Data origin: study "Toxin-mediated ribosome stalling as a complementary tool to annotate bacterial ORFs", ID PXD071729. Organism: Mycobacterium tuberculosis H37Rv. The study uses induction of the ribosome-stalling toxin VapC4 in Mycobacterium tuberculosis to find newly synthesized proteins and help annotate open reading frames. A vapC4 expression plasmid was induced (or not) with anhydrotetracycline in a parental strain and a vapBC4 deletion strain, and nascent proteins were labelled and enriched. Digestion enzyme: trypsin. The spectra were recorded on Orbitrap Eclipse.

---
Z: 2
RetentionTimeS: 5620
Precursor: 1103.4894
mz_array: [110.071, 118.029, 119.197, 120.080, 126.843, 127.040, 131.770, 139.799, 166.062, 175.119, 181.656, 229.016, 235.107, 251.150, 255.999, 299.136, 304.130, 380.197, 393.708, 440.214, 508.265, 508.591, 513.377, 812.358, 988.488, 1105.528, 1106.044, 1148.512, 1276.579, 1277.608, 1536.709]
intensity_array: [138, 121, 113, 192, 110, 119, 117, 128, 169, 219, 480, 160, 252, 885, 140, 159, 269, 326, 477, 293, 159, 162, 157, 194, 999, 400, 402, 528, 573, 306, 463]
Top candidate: SFSFNSPYGAC(+57.02)PEC(+57.02)SGLGIR
Chance of being right: 0.90
Formula: C95H140N26O31S2 | Calculated monoisotopic mass: 2204.9619 Da | Precursor error: +1.1 ppm | Explained intensity: 42% | Bonds covered: 7 of 19 | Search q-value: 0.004 | Source protein: UvrABC system protein A (uvrA, P9WQK7) | Residues: 272-291 | Species: Mycobacterium tuberculosis | Residues whose order the peaks leave open: S1-F2, S3-N5, P7-Y8, G9-A10, P12-I19
Identified fragments: 175.119 -> y1 +R, 988.488 -> y9, 1148.512 -> y10 +C(+57.02), 1276.579 -> y12 +GA, 1536.709 -> y14 +PY, 812.358 -> y15++ +S, 235.107 -> b2 +SF, 304.130 -> b3-H2O, 299.136 -> int(NSP), 120.080 -> F immonium